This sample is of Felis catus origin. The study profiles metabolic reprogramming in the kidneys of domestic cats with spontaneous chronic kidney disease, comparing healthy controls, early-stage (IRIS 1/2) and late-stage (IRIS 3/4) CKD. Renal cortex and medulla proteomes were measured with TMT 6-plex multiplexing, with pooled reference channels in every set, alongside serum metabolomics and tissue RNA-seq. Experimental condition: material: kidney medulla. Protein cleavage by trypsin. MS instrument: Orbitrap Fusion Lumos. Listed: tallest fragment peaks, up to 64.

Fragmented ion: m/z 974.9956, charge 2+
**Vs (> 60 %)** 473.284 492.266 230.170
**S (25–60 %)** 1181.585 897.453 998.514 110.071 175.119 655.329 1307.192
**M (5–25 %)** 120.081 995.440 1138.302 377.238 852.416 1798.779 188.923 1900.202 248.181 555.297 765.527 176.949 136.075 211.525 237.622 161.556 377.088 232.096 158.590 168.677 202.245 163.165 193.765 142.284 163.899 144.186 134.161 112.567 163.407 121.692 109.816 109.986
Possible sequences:
  (+229.16)-FDYIETVTYDGIQR [99%]
PTMs: a TMT 6/10/11-plex tag on the N-terminus
Elemental formula: C86[13C]4H134N19[15N]O28
Backbone bonds with an ion: 9 of 13
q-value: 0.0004
Source protein: EGF-like domain-containing protein (LRP2, A0ABI8A380)
Location: 576-589
Taxon: Felis catus
Residues the ladder does not order: T8-D10, G11-Q13
Explained peaks: 120.081 imm F, 136.075 imm Y, 175.119 y1, 230.170 tag ion, 377.238 b1, 473.284 y4, 492.266 b2, 655.329 b3, 852.416 y7, 897.453 b5, 998.514 b6, 1181.585 y10